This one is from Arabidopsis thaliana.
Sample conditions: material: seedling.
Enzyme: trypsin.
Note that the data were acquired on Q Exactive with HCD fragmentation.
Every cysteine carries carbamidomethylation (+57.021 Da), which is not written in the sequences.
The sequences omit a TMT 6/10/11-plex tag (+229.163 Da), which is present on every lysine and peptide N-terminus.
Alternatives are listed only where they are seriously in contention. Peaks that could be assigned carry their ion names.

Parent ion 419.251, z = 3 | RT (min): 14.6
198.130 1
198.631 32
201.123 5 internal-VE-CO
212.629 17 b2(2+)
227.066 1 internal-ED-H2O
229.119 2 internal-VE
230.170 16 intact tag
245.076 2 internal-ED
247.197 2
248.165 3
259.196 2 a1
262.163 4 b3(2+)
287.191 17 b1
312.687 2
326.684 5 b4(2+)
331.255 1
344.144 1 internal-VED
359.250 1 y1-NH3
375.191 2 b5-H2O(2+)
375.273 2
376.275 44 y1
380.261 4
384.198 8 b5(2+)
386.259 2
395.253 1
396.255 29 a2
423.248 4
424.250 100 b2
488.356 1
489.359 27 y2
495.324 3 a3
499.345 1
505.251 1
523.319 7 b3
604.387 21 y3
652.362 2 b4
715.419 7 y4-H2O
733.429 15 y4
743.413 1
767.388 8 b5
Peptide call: GHVEDIK
Estimated confidence: very high, 99%
Modifications: only the fixed ones | Molecular formula: C50[13C]8H96N12[15N]2O16 | Backbone bonds with an ion: 6 of 6 | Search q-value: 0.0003 | Order not fixed by the main ion series: none